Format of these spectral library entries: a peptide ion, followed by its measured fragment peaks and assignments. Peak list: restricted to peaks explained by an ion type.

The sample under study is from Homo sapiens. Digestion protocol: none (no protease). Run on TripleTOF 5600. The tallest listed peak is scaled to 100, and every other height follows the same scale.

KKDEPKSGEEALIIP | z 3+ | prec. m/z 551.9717
(116.069 92%) y1
(129.099 5%) b2++
(226.152 4%) internal PK
(229.155 13%) y2
(373.171 4%) internal KDE
(501.269 11%) b4
(564.789 3%) b10++
(628.289 3%) internal PKSGEE
(656.834 17%) b12++
(699.380 5%) y13++
(713.387 100%) b13++
(760.930 3%) b14-H2O++
(769.927 48%) b14++
(1128.556 7%) b10
(1199.590 15%) b11
(1294.630 8%) b12-H2O
(1312.669 58%) b12
(1397.753 7%) y13
(1407.719 9%) b13-H2O
(1425.780 4%) b13
(1538.878 41%) b14
How sure: 0.99

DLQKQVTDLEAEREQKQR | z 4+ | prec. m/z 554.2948
(175.120 6%) y1
(201.120 44%) a2
(217.082 6%) internal TD
(229.122 12%) b2
(357.179 7%) b3
(485.278 5%) b4
(487.266 6%) y7++
(559.338 5%) y4
(587.320 8%) y9++
(596.307 4%) b5-NH3
(613.336 25%) b5
(643.822 5%) y10++
(712.407 8%) b6
(751.911 5%) y12++
(813.447 9%) b7
(844.485 4%) y6
(928.474 6%) b8
(973.500 6%) y7
(1044.549 27%) y8
(1155.600 9%) y9-H2O
(1173.610 47%) y9
(1286.678 31%) y10
(1401.702 33%) y11
(1484.771 7%) y12-H2O
(1502.755 34%) y12
(1601.852 8%) y13
(1711.868 11%) y14-H2O
(1729.892 5%) y14
(1968.062 13%) y16-H2O
(1986.041 8%) y16
(2214.164 100%) precursor
How sure: 0.99

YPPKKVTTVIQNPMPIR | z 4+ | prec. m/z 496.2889
(136.081 3%) a1
(175.115 8%) y1
(233.130 4%) a2
(261.124 10%) b2
(307.176 8%) y5++
(368.222 5%) y3-NH3
(385.255 83%) y3
(486.258 3%) b4
(492.025 3%) precursor-NH3++++
(499.281 3%) y4-NH3
(516.291 4%) y4
(533.294 5%) b14+++
(555.345 3%) b10-H2O++
(613.355 21%) y5
(628.380 8%) b11++
(676.392 2%) b12-H2O++
(676.892 4%) b12-NH3++
(915.535 5%) b8
(1014.601 4%) b9
(1109.666 11%) b10-H2O
(1127.707 7%) b10
(1369.799 100%) b12
How sure: 0.99